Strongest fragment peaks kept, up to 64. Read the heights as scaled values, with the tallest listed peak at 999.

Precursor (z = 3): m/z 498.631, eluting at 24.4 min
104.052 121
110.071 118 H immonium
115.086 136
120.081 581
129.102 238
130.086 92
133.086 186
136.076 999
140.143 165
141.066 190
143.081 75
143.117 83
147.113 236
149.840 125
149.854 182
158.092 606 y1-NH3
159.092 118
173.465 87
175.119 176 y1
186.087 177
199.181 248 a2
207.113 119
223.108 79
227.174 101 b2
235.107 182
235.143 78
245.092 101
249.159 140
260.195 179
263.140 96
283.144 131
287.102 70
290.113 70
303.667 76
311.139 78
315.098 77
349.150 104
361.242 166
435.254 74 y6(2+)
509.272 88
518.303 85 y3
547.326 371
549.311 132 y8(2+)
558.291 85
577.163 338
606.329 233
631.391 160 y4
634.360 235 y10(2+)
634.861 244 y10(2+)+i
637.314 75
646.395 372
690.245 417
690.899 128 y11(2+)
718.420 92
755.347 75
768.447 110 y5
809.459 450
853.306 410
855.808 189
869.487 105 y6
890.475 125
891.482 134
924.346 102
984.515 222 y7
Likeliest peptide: ILGLLDTHLK(+114.04)TR [99%]
Modifications: a diglycine remnant of ubiquitin on K10
Chemical formula: C66H116N20O19
Calculated mass: 1492.8726 Da
Intensity explained: 23%
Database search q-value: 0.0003
Protein's organism: Mus musculus

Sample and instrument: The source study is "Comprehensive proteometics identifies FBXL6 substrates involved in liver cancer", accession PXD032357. Organism: Mus musculus. The sample: material: liver tissue; health: normal tissue. The peptides come from proteins digested with trypsin. The instrument in this experiment was Orbitrap Fusion; ions were fragmented by HCD.